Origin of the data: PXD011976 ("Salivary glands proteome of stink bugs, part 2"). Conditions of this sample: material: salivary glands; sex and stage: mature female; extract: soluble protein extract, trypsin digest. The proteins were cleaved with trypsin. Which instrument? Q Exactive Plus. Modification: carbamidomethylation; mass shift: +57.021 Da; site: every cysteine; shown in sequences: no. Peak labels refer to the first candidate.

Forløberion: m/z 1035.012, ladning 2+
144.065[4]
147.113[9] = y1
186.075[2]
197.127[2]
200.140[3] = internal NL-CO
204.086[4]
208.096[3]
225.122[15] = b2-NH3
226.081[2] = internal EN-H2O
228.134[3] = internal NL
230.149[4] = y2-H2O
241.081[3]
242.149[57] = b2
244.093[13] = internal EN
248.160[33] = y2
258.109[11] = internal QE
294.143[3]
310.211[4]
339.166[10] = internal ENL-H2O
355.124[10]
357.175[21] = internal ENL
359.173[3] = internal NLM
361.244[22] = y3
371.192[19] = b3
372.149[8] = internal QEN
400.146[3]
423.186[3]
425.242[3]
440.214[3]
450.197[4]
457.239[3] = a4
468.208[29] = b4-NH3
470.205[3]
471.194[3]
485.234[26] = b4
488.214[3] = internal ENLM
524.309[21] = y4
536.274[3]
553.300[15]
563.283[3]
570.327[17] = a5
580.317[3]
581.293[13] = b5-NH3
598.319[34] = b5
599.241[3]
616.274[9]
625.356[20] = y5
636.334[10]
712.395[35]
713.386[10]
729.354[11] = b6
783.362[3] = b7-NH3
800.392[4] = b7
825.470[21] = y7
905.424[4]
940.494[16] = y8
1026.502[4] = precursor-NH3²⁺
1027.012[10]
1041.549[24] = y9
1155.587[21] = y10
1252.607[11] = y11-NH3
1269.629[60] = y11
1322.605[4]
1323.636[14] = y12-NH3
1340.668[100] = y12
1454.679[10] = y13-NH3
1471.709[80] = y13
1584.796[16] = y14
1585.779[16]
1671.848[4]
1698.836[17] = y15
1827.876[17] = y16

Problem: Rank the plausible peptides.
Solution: LQENLMANNTDLSTYITK
Confidence: almost certain